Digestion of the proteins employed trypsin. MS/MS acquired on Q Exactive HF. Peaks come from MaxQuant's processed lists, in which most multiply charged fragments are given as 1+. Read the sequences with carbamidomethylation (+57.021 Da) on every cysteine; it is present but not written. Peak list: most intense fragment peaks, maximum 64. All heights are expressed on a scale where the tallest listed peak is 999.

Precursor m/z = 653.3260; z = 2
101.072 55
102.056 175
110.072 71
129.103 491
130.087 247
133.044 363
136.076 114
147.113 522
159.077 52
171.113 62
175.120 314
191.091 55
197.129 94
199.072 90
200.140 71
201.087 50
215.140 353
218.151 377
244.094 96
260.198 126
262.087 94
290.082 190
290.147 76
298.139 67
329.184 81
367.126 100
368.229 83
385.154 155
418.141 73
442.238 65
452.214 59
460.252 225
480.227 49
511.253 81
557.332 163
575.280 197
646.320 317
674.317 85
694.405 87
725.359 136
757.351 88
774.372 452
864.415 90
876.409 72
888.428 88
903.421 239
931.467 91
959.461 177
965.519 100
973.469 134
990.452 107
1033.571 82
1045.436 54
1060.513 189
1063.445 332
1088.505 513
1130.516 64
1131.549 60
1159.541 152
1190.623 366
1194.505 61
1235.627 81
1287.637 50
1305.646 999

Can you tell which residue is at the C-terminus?
It is lysine (K).

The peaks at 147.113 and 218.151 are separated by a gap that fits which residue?
Subtraction gives 71.038, which matches the residue mass of alanine (A) (71.037).

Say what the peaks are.
- y1, 147.11
- y2, 218.15
- y8, 864.42
- y11, 1190.62
- b4, 442.24
- b7, 725.36
- b8, 888.43
- b9, 959.46
- b10, 1088.51
- b11, 1159.54
- y1-H2O, 129.10
- y1-NH3, 130.09
- y2-H2O, 200.14
- y3-H2O, 329.18
- b6-NH3²⁺, 290.15
- a9, 931.47
- a10, 1060.51
- a11, 1131.55
- parent, 1305.65
- imm E, 102.06
- imm Y, 136.08

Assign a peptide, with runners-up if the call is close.
DGLRPGEYAEAK (firm)